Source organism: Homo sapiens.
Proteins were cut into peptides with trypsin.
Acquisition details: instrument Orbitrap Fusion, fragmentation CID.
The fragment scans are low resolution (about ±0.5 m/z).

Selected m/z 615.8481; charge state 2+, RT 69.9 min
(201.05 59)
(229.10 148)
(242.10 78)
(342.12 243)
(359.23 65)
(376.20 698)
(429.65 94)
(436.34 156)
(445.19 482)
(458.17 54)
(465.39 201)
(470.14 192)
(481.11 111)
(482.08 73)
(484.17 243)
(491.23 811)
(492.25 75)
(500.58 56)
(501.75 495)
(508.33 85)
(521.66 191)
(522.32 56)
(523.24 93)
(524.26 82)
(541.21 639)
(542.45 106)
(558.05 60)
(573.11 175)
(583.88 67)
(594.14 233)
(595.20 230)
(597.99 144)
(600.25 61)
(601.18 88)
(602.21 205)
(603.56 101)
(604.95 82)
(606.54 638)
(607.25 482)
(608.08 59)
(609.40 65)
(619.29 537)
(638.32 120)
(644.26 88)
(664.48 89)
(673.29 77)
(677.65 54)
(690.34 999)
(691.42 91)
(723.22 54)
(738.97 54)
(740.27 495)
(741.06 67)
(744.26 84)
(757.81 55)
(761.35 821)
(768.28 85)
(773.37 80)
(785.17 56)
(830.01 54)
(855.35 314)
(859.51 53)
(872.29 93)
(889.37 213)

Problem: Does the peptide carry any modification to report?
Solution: Yes. On the peptide: a TMT 6/10/11-plex tag on K9.

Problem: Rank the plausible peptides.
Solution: DLLQAAQDK(tmt)
Estimated confidence: 99%

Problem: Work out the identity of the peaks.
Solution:
201.05	a2
229.10	b2
342.12	b3
359.23	y1-NH3
376.20	y1
445.19	y6²⁺
470.14	b4
491.23	y2
492.25	y2 iso1
501.75	y7²⁺
523.24	b5-H2O
541.21	b5
602.21	y3-NH3
606.54	precursor-H2O²⁺
619.29	y3
673.29	y4-NH3
690.34	y4
691.42	y4 iso1
723.22	b7-NH3
740.27	b7
761.35	y5
855.35	b8
889.37	y6

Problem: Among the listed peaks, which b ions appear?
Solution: b2, b3, b4, b5, b7 and b8.